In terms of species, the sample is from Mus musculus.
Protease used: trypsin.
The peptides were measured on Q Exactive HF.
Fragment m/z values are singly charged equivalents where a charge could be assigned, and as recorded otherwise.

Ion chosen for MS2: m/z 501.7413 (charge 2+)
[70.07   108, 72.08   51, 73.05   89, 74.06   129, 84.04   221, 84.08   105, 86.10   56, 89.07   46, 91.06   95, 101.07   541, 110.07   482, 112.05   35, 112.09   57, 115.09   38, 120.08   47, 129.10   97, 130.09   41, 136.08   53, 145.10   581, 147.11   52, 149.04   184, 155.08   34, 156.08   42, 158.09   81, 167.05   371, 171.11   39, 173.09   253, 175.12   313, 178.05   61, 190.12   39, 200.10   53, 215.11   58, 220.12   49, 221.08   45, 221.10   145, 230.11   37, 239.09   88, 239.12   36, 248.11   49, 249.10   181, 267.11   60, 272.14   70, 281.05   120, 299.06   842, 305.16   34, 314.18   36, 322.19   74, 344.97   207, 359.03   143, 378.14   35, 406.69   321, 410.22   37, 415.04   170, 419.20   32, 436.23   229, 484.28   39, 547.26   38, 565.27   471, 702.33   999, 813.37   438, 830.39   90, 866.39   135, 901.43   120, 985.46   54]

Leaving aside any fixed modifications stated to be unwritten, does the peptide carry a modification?
Negative.

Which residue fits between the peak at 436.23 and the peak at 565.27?
For a gap of 129.04, the match is glutamate (E), with residue mass 129.04.

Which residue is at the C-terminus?
Arginine (R)

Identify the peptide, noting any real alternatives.
TAQHENFR
Confidence in the match: high, 99%
Next best: n/a

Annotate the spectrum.
74.06,a1
84.04,immonium E-H2O
101.07,immonium Q
110.07,immonium H
112.09,immonium R-NH3
120.08,immonium F
145.10,a2
155.08,b2-H2O
158.09,y1-NH3
173.09,b2
175.12,y1
200.10,internal AQ
249.10,internal HE-H2O
267.11,internal HE
305.16,y2-NH3
322.19,y2
406.69,y6-H2O^2
419.20,y3-NH3
436.23,y3
547.26,y4-H2O
565.27,y4
702.33,y5
813.37,y6-NH3
830.39,y6
901.43,y7

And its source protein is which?
Ubiquitin carboxyl-terminal hydrolase isozyme L1 (Uchl1, Q9R0P9), residues 56 to 63.

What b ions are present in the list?
b2.

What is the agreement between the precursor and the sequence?
That is an error of +0.2 ppm, since the calculated m/z is 501.7412.

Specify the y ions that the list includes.
y1, y2, y3, y4, y5, y6 and y7.